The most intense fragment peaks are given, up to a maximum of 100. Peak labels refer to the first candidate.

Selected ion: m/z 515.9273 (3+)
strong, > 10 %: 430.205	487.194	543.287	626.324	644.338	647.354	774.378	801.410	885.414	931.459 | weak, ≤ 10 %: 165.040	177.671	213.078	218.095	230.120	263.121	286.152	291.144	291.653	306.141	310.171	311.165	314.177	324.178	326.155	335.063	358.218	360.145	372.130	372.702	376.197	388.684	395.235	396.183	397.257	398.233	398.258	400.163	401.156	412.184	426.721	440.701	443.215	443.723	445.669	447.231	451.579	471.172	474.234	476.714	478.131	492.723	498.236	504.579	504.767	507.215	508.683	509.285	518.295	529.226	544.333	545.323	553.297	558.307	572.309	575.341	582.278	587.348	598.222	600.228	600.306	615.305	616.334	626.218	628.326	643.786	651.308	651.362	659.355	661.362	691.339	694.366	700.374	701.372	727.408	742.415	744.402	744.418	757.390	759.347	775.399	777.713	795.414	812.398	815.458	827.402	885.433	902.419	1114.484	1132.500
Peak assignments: 397.257 is y3 +HLK; 544.333 is y4 +F; 659.355 is y5 +D; 774.378 is y6 +D; 902.419 is y7 +Q; 430.205 is b3 +[Carbamidomethyl]-RTD; 543.287 is b4 +L; 644.338 is b5 +T; 643.786 is b10^2+; 885.414 is y7-NH3; 443.215 is y7-NH3^2+; 626.324 is b5-H2O; 492.723 is b8-H2O^2+; 1132.500 is b9-NH3; 691.339 is b11-H2O^2+; 400.163 is int. DFH
Proposed sequence: [Carbamidomethyl]-RTDLTQDDFHLK [70%]

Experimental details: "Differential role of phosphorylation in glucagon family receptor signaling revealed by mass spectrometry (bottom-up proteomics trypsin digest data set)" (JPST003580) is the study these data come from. The sample comes from Homo sapiens. Recorded for this sample: strain: FreeStyle 293-F; material: cells; treatment: glucagon (1-29); dose: 1 µM; time: 10 min. Peptides were generated by digestion with trypsin.